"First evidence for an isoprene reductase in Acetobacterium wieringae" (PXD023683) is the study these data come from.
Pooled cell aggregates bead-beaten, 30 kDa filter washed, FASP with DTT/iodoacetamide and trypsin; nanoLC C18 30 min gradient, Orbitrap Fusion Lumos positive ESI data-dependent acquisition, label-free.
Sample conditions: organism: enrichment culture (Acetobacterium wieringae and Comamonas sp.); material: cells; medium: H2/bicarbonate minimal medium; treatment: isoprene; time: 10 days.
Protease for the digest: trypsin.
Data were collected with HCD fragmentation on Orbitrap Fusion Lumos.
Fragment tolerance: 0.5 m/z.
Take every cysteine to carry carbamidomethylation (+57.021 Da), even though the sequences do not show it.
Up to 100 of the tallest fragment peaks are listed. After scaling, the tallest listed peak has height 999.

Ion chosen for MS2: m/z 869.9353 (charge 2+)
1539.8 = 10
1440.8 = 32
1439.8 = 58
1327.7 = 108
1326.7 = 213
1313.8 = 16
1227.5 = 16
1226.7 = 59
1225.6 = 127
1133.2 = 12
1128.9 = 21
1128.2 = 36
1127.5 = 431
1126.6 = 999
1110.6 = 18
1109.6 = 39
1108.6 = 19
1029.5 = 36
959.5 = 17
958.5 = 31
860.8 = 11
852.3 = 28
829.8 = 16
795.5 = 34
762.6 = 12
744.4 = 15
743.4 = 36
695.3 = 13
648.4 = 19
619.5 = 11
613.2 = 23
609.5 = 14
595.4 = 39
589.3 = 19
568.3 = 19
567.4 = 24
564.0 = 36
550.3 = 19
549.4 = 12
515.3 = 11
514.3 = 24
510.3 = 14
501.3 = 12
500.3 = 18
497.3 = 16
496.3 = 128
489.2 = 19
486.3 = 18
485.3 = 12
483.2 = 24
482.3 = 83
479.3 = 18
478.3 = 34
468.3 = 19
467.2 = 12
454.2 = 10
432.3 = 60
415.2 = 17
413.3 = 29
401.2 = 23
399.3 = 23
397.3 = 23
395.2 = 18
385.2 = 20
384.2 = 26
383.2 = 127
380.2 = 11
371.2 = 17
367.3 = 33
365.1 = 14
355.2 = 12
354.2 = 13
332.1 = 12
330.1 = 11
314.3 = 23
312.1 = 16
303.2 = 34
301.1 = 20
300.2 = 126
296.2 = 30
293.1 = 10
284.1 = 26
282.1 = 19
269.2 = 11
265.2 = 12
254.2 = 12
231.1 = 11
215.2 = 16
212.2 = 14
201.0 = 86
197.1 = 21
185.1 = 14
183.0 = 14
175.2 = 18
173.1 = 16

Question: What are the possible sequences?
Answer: EAVITVPAYFTDEQR
Probability: 99%

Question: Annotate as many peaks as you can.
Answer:
- y9, 1126.6
- y9 iso1, 1127.5
- y11, 1326.7
- b5-H2O, 496.3
- y10, 1225.6
- b3, 300.2
- y11 iso1, 1327.7
- b2, 201.0
- y3, 432.3
- y10 iso1, 1226.7
- y12, 1439.8
- b6-H2O, 595.4
- y9-NH3, 1109.6
- y9++, 564.0
- y8, 1029.5
- y2, 303.2
- y6, 795.5
- y12 iso1, 1440.8
- y7, 958.5
- b4, 413.3
- b5, 514.3
- y9-NH3 iso1, 1110.6
- y7 iso1, 959.5
- b5-H2O iso1, 497.3
- b5 iso1, 515.3

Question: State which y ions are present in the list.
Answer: y2, y3, y6, y7, y8, y9, y10, y11 and y12.

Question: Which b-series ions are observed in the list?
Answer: b2, b3, b4 and b5.

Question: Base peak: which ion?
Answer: For m/z 1126.6, the assignment is y9: the last 9 residues (PAYFTDEQR), charge 1+.